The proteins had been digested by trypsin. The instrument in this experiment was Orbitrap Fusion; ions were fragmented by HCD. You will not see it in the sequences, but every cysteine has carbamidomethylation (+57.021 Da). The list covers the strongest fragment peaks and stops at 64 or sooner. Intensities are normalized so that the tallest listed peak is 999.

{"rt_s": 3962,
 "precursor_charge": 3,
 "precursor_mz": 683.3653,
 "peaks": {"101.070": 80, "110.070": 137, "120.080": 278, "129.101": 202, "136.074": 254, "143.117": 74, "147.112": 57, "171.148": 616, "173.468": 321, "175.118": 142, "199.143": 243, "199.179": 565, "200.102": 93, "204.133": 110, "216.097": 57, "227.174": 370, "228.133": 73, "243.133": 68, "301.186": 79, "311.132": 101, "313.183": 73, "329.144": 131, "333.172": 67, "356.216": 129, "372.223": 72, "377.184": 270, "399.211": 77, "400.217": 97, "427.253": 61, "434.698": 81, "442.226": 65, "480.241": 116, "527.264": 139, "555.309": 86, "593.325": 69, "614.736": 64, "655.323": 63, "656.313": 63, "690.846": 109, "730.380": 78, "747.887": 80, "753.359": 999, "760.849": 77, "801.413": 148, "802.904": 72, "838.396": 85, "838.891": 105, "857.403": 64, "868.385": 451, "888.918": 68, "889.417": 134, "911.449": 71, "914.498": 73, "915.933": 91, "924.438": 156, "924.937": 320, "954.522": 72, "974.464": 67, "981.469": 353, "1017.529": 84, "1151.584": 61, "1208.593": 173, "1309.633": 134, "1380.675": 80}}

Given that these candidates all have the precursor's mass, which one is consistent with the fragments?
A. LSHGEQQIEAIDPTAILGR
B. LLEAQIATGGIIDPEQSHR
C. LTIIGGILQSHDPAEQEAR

The answer is B.

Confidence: almost certain
Annotated peaks: 101.070: imm. Q | 110.070: imm. H | 175.118: y1 | 199.179: a2 | 200.102: internal-AQ | 216.097: internal-QS | 227.174: b2 | 228.133: internal-GGI | 243.133: internal-LE | 311.132: internal-EAQ-H2O | 313.183: internal-AQI | 329.144: internal-EAQ | 356.216: b3 | 377.184: y6++ | 399.211: y3 | 427.253: b4 | 434.698: y7++ | 442.226: internal-LEAQ | 527.264: y4 | 555.309: b5 | 655.323: y12++ | 656.313: y5 | 690.846: y13++ | 753.359: y6 | 802.904: y15-NH3++ | 868.385: y7 | 911.449: y17++ | 954.522: b10 | 981.469: y8 | 1151.584: y10 | 1208.593: y11 | 1309.633: y12 | 1380.675: y13